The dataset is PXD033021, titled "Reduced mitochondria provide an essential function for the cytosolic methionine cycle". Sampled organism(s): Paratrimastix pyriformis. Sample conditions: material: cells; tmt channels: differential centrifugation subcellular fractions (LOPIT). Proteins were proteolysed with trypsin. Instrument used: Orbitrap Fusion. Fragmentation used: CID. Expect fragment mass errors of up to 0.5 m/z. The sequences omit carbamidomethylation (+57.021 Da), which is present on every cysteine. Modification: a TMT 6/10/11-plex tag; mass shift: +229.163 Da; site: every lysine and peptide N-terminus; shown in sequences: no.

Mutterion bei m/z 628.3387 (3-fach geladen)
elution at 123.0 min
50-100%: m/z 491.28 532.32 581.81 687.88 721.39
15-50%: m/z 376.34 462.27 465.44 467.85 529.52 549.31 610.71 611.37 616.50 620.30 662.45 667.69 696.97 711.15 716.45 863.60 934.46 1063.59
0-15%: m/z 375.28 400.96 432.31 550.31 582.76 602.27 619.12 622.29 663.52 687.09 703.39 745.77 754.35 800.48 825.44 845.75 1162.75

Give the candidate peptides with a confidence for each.
1) CLNVFAEVTEDK, secure, 99%

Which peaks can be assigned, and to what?
y1 376.34, y2 491.28, y3 620.30, y4 721.39, b4 716.45, b5 863.60, b5²⁺ 432.31, b6 934.46, b6²⁺ 467.85, b7 1063.59, b7²⁺ 532.32, b8 1162.75, b8²⁺ 581.81, b10²⁺ 696.97, b11²⁺ 754.35, y3-H2O 602.27, y4-H2O 703.39, b10-H2O²⁺ 687.88, precursor-H2O³⁺ 622.29

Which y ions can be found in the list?
y1, y2, y3 and y4.

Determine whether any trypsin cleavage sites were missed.
Missed sites: 0.

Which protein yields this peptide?
26S proteasome non-ATPase regulatory subunit 11 (PAPYR_1388, A0ABQ8UUI3), residues 348 to 359.

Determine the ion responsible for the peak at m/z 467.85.
m/z 467.85 corresponds to b6²⁺, i.e. the first 6 residues (CLNVFA), charge 2+.